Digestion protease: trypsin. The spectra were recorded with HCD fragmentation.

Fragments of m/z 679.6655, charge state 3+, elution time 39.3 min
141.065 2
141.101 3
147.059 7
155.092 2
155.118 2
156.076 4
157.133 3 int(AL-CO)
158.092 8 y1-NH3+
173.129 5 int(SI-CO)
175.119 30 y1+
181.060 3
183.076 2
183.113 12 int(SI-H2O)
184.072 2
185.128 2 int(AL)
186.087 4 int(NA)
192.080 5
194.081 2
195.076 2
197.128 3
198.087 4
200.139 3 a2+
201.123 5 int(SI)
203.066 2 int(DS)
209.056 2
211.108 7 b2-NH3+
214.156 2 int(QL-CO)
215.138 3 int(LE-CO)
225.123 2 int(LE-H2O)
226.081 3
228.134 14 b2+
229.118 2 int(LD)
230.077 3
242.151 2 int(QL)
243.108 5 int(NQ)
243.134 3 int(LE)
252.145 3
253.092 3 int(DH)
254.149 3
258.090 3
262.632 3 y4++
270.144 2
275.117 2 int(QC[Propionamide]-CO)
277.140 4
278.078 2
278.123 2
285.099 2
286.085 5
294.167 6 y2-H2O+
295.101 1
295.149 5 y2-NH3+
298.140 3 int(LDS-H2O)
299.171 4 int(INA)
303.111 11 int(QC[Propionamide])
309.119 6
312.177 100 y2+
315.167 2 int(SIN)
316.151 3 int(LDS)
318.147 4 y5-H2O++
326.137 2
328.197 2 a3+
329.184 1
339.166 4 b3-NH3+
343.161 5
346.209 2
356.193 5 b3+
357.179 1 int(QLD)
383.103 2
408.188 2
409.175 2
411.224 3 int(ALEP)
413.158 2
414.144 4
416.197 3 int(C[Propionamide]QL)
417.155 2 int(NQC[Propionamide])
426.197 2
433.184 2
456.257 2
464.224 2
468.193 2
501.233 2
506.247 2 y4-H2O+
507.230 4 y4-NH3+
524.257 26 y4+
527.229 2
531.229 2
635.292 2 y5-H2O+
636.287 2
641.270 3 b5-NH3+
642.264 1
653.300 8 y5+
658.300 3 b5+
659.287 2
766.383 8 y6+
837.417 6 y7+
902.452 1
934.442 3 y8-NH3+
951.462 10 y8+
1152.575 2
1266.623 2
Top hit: LNQC[Propionamide]QLDSINALEPDHR, probability 75%